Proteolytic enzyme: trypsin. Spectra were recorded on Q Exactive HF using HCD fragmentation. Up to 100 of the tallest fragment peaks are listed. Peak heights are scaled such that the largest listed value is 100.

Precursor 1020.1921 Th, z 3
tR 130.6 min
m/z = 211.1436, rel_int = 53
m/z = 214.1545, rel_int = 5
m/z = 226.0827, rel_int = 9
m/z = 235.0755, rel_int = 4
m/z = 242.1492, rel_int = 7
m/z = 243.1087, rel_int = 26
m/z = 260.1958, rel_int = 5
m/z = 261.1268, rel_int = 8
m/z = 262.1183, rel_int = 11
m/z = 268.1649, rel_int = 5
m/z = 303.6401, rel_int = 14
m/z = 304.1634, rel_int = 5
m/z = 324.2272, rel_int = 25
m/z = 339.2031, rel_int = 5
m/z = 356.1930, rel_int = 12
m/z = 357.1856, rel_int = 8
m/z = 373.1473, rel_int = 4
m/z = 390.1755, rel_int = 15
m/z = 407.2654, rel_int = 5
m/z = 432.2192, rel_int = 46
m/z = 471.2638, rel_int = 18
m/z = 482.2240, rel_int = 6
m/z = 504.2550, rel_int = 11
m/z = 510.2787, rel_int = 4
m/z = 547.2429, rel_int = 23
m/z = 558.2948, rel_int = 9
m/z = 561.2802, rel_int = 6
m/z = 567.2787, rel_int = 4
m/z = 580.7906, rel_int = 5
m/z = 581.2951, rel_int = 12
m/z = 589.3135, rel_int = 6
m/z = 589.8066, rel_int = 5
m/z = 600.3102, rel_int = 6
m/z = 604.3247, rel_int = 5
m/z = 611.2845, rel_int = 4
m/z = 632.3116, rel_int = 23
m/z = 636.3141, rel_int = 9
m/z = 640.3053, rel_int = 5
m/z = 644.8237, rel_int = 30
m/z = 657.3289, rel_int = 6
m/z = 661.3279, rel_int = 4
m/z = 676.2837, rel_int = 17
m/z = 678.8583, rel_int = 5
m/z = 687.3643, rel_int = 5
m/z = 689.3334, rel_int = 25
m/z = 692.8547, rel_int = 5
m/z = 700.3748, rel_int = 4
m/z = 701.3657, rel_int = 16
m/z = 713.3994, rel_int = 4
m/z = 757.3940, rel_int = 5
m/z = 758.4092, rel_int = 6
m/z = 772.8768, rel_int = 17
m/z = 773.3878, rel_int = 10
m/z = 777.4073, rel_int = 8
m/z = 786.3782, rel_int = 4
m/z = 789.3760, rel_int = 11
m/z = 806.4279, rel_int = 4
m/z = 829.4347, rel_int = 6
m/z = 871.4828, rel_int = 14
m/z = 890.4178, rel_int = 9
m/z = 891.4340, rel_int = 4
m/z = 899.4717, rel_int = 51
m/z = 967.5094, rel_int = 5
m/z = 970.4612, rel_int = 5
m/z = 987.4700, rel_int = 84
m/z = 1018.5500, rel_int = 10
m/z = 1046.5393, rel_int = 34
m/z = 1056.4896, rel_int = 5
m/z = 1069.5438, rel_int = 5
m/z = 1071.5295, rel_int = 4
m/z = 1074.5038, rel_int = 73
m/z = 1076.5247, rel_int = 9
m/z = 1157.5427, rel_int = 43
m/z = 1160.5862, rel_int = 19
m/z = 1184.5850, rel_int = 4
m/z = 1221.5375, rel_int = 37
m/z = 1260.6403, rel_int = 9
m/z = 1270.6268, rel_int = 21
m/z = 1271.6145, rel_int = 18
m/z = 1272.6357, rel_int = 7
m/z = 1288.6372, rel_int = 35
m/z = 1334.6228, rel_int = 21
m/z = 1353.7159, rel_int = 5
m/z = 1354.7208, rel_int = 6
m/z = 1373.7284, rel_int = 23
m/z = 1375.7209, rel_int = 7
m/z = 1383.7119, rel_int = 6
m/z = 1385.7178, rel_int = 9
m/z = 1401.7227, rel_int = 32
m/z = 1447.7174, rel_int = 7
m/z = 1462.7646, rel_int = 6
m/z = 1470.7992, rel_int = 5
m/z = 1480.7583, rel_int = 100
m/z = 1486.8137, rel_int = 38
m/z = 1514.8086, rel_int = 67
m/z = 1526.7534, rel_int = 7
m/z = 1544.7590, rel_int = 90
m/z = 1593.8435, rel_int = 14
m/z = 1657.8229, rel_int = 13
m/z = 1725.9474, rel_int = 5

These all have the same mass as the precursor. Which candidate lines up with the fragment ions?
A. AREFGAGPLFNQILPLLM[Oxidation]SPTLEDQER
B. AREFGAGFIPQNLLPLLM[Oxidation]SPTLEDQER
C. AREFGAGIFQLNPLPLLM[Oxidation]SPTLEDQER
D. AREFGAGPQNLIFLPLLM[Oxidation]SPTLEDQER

AREFGAGPLFNQILPLLM[Oxidation]SPTLEDQER, labeled A.

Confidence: 0.99
Annotated peaks: {"211.1436": "internal PL", "214.1545": "internal QI-28", "235.0755": "internal M[Oxidation]S", "242.1492": "internal QI", "243.1087": "internal NQ", "261.1268": "internal LM[Oxidation]", "262.1183": "internal FN", "268.1649": "internal GPL", "304.1634": "y2", "324.2272": "internal ILP", "339.2031": "internal AGPL", "356.1930": "internal NQI", "357.1856": "b3", "390.1755": "internal FNQ", "432.2192": "y3", "471.2638": "internal PLLM[Oxidation]", "504.2550": "b4", "547.2429": "y4", "558.2948": "internal PLLM[Oxidation]S", "561.2802": "b5", "580.7906": "b11^2", "600.3102": "internal PLFNQ", "632.3116": "b6", "636.3141": "b12-17^2", "644.8237": "b12^2", "676.2837": "y5", "689.3334": "b7", "692.8547": "b13-17^2", "701.3657": "b13^2", "713.3994": "internal PLFNQI", "772.8768": "y13^2", "786.3782": "b8", "789.3760": "y6", "806.4279": "b15^2", "829.4347": "y14^2", "890.4178": "y7", "899.4717": "b9", "987.4700": "y8", "1018.5500": "a10", "1046.5393": "b10", "1056.4896": "y9-18", "1071.5295": "y18-18^2", "1074.5038": "y9", "1157.5427": "y10-64", "1160.5862": "b11", "1221.5375": "y10", "1260.6403": "a12", "1270.6268": "b12-18", "1271.6145": "b12-17", "1288.6372": "b12", "1334.6228": "y11", "1373.7284": "a13", "1383.7119": "b13-18", "1401.7227": "b13", "1447.7174": "y12", "1480.7583": "y13-64", "1486.8137": "a14", "1514.8086": "b14", "1526.7534": "y13-18", "1544.7590": "y13", "1593.8435": "b15-18", "1657.8229": "y14"}